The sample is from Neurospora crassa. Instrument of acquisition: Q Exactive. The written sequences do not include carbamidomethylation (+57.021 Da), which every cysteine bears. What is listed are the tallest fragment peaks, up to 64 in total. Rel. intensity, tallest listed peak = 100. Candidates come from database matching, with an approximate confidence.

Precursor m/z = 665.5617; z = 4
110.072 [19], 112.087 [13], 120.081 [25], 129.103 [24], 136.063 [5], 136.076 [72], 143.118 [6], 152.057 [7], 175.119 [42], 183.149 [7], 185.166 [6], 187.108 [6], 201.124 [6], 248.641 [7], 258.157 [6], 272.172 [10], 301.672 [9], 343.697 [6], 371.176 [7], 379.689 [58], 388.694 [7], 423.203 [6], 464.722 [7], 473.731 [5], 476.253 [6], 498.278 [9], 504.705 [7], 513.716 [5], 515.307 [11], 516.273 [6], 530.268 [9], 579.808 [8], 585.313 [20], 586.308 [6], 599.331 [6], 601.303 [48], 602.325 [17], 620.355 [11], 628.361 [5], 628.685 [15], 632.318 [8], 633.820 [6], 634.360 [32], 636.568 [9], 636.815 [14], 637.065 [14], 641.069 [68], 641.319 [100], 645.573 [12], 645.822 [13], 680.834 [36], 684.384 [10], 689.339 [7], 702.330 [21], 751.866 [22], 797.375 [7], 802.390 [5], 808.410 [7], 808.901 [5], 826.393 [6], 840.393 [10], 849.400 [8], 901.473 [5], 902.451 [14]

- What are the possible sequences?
  RNS(ph)RFDSTIVSDYSSYVSPSRR (0.90); or RNSRFDS(ph)TIVSDYSSYVSPSRR (0.05)

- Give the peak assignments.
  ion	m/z
precursor-H3PO4 4+ 13C	641.319
precursor-H3PO4 4+	641.069
b6-H3PO4 2+	379.689
y10 2+	601.303
y1	175.119
b12-H3PO4 2+	680.834
imm F	120.081
y13 2+	751.866
y12 2+	702.330
y5-NH3	585.313
y16 2+	902.451
imm R-NH3	112.087
y4	515.307
y6-NH3	684.384
y4-NH3	498.278
b9-H3PO4 2+	530.268
y5 2+	301.672
b10-H3PO4 2+	579.808
b15-H3PO4 2+	849.400
b4-H3PO4 2+	248.641
y14 2+	808.410
y18 3+	689.339
internal-VS	187.108
y4 2+	258.157
b7-H3PO4 2+	423.203
y8 2+	476.253
y5-NH3 13C	586.308
b8-H3PO4 2+	473.731
y14 2+ 13C	808.901
b8-H2O 2+	513.716